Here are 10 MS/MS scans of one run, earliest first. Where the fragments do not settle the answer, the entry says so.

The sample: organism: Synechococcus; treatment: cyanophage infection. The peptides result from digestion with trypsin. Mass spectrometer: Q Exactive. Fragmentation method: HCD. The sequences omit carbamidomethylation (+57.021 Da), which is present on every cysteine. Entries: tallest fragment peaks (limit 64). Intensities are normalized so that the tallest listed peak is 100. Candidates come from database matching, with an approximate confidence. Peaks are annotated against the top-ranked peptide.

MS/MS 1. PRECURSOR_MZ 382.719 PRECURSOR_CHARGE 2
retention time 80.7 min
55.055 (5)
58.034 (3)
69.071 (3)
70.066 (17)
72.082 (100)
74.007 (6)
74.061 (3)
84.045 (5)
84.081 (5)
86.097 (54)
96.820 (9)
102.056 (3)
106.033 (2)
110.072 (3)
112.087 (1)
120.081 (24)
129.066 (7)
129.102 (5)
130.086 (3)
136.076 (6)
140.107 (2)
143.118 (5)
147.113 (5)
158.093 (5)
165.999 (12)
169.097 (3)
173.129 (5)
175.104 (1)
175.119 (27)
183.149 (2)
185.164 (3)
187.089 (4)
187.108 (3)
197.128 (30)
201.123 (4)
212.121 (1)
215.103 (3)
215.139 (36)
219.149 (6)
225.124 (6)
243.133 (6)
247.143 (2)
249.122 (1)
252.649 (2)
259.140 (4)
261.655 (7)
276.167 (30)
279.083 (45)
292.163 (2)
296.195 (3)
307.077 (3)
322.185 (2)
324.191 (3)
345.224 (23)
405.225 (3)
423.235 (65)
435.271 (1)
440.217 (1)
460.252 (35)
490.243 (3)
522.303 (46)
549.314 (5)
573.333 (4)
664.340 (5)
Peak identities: no ion series assigned
Interpretation: unknown

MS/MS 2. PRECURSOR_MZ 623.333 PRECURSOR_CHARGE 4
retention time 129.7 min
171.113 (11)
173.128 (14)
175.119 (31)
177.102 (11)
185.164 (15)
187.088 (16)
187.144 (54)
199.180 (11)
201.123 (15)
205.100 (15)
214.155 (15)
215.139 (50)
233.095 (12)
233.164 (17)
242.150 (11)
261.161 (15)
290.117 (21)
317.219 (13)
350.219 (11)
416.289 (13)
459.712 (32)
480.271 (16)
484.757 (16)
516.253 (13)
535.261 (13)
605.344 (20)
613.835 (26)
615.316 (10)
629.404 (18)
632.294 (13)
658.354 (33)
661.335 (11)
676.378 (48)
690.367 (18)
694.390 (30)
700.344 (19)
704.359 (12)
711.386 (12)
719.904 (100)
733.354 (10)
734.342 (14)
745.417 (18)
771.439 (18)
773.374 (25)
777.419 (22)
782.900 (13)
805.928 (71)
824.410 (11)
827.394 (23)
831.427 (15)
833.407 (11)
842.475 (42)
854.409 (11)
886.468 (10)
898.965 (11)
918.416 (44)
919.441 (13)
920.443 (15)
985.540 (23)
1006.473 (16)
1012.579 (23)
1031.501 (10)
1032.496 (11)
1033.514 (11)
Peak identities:
185.164 → a2
317.219 → y3
350.219 → b3
416.289 → y4
480.271 → y13+++
605.344 → b6-H2O
629.404 → y6
676.378 → b7-H2O
694.390 → b7
711.386 → y13-NH3++
719.904 → y13++
777.419 → y14++
805.928 → y15++
898.965 → y16++
Interpretation: VIHTATAWGDPERAEQVNVVAVK
Assignment confidence: 0.90
Explained intensity: 30%
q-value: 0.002

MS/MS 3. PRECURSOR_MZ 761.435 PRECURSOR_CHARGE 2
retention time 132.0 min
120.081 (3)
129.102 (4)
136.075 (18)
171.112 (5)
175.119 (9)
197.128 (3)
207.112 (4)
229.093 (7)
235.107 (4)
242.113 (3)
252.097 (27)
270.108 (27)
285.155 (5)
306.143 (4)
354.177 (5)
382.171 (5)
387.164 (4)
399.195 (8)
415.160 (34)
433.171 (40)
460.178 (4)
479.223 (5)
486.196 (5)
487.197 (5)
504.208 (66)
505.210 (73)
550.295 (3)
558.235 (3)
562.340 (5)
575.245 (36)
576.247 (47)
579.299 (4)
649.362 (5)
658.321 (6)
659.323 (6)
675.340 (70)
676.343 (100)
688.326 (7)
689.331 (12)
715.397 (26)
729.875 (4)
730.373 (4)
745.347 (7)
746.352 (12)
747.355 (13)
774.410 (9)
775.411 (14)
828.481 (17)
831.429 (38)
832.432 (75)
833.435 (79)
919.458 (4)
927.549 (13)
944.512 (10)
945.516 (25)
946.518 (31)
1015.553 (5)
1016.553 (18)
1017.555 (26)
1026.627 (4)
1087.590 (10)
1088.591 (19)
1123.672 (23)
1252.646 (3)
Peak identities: no ion series assigned
Interpretation: no peptide assigned

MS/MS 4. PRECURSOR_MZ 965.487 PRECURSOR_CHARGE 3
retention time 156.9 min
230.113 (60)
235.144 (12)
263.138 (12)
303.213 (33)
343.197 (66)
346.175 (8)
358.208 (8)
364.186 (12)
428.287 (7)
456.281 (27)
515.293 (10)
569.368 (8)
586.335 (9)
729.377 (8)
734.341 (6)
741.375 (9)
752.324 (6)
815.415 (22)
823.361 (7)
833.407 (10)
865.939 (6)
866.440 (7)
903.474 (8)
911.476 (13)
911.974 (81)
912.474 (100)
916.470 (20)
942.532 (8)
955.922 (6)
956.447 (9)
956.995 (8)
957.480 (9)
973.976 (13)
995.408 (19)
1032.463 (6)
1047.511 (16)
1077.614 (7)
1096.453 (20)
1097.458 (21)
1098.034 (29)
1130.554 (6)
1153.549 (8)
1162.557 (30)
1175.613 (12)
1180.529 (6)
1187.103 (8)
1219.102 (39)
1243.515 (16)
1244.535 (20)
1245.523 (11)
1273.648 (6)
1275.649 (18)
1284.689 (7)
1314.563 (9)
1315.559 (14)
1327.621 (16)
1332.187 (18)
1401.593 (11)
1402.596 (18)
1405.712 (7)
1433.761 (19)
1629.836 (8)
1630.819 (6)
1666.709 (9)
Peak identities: no ion series assigned
Interpretation: none found
Seems to contain ions of: YVTYSAFTGDASVM[Oxidation]EDR (2+, m/z 964.42): b2 263.138, b3 364.186, y6 752.324, y7 823.361, y9 995.408, y10 1096.453, y12 1314.563, y13 1401.593

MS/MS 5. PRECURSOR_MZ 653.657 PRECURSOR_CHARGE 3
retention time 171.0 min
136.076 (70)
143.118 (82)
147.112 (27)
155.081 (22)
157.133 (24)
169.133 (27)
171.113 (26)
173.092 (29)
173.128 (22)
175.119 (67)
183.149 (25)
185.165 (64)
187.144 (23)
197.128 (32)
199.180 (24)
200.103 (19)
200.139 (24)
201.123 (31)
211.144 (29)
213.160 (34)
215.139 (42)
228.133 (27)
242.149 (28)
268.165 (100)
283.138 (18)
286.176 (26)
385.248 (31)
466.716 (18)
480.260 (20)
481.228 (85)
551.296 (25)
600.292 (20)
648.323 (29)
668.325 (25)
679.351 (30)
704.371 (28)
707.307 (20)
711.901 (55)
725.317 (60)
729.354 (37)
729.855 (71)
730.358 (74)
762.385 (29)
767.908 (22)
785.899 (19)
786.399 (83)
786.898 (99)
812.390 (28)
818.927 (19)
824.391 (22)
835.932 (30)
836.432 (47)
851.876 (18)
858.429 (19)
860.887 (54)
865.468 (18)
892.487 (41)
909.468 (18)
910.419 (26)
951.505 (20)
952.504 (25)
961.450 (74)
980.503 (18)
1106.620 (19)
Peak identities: no ion series assigned
Interpretation: unidentified

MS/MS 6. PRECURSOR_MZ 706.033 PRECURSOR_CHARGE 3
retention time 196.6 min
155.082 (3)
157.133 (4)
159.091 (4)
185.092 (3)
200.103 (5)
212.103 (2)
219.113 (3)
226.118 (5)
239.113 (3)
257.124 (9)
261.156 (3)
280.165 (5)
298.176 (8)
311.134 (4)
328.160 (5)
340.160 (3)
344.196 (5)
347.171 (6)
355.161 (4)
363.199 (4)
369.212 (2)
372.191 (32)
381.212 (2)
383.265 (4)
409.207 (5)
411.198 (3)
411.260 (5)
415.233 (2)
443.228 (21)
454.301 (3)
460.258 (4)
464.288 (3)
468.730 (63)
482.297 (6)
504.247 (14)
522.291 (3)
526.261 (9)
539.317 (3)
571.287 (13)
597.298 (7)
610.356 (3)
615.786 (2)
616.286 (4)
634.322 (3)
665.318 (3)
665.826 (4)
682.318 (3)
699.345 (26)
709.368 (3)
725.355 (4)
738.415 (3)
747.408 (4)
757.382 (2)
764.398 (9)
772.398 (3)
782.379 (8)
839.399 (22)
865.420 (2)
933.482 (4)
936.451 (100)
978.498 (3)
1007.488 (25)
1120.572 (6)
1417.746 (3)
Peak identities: no ion series assigned
Interpretation: no confident match

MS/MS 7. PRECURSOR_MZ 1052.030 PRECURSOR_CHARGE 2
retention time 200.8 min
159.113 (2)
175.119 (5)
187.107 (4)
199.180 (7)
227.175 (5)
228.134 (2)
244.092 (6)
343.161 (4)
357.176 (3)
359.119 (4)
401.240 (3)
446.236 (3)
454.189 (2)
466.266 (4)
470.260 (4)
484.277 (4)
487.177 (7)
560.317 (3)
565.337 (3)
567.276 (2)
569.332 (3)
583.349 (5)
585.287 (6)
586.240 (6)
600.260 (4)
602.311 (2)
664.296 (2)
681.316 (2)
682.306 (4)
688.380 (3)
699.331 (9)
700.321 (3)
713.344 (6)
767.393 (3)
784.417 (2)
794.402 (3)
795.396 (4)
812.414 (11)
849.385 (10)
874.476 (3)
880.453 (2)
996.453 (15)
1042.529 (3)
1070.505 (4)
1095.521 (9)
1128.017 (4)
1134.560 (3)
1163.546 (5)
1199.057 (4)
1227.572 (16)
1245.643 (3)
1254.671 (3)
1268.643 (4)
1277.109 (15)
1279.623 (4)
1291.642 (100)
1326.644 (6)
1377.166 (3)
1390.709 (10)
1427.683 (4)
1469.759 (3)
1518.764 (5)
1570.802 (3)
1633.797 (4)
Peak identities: no ion series assigned
Interpretation: unidentified

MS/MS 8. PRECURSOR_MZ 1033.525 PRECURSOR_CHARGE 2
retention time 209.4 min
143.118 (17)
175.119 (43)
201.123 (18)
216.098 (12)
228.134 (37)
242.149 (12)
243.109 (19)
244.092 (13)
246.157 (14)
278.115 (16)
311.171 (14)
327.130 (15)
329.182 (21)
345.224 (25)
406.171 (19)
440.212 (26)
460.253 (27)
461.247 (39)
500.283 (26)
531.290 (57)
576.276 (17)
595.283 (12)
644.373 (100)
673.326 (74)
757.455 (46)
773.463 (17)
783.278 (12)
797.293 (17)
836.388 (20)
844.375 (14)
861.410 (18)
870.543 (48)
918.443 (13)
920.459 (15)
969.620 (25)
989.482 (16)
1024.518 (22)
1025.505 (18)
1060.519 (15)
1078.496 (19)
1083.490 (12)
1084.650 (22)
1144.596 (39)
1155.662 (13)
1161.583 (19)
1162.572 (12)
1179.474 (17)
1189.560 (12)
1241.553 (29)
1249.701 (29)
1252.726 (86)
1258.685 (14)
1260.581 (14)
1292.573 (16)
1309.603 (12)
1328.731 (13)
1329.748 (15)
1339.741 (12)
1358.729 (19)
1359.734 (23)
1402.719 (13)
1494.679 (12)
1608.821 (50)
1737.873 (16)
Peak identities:
175.119 → y1
278.115 → b2
918.443 → y8
989.482 → y9
1024.518 → prec-H2O++
1060.519 → y10
1161.583 → y11
1402.719 → y13
Interpretation: NYISSVQITAAETVGVEER
Assignment confidence: 0.75

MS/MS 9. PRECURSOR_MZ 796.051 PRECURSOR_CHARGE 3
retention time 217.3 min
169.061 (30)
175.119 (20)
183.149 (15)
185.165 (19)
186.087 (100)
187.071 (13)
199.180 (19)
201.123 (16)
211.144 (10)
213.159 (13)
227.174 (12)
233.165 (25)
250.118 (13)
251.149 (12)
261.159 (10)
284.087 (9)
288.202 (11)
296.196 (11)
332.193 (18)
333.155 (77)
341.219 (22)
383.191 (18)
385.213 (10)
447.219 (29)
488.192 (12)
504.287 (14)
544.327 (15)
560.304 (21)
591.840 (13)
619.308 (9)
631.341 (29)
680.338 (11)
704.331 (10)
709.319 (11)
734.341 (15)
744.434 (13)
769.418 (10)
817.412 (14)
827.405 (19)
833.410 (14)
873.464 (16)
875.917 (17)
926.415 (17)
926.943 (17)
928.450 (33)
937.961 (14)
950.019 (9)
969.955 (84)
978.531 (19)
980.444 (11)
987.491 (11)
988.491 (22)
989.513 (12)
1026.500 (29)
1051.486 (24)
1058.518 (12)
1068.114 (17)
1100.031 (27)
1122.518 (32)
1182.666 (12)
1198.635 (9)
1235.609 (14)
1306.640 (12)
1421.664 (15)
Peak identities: no ion series assigned
Interpretation: unassigned

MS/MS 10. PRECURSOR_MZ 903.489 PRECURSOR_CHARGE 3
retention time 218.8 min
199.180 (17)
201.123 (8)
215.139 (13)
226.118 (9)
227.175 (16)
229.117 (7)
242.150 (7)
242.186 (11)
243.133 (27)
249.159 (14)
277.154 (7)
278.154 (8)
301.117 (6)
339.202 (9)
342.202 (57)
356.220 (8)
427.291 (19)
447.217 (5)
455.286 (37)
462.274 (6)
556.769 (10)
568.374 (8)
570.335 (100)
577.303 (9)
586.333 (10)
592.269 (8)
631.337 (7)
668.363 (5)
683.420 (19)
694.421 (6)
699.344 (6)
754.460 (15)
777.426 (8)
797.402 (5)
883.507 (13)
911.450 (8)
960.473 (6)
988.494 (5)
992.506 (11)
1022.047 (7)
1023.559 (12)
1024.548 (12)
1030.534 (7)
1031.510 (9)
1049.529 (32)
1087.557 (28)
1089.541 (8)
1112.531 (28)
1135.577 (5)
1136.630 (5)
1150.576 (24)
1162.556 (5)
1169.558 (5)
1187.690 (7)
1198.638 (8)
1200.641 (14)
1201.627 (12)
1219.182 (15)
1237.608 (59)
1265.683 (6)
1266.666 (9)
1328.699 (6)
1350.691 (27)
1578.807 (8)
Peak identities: no ion series assigned
Interpretation: none found